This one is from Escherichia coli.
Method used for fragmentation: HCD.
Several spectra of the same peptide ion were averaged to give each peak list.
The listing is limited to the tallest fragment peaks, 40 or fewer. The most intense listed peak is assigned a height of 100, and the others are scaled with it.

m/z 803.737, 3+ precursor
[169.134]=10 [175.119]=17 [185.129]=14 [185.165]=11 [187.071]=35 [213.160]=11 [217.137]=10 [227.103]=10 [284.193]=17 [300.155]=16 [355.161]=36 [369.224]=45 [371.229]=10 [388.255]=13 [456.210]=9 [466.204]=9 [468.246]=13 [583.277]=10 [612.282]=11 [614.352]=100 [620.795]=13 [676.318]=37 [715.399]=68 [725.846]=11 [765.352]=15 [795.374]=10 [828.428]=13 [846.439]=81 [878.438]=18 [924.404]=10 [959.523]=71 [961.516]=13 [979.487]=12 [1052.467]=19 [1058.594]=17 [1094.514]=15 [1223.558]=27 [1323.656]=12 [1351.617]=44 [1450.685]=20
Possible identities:
  DALN(+0.98)NVHITDEQVLMTPEQLK - 0.50
  DALNN(+0.98)VHITDEQVLMTPEQLK - 0.50
Too few site-determining ions to place the modification firmly.
Source protein: Phospho-2-dehydro-3-deoxyheptonate aldolase, Tyr-sensitive (aroF, P00888); Species: Escherichia coli
Annotated peaks under the best match: y5 at 614.352, y7 at 846.439, y8 at 959.523, y6 at 715.399, b12 at 1351.617, b12^2+ at 676.318, internal-PEQ at 355.161, b2 at 187.071, b11 at 1223.558, b13 at 1450.685, b8 at 878.438, y9 at 1058.594, b3 at 300.155, b10 at 1094.514, b7 at 765.352, internal-AL at 185.129, y7-18 at 828.428, y3 at 388.255, internal-PEQL at 468.246, b9 at 979.487, internal-VL-28 at 185.165, internal-VL at 213.160, b11^2+ at 612.282, b13^2+ at 725.846, internal-PE at 227.103, y3-17 at 371.229, internal-N(+0.98)NVH at 466.204, internal-TPEQ at 456.210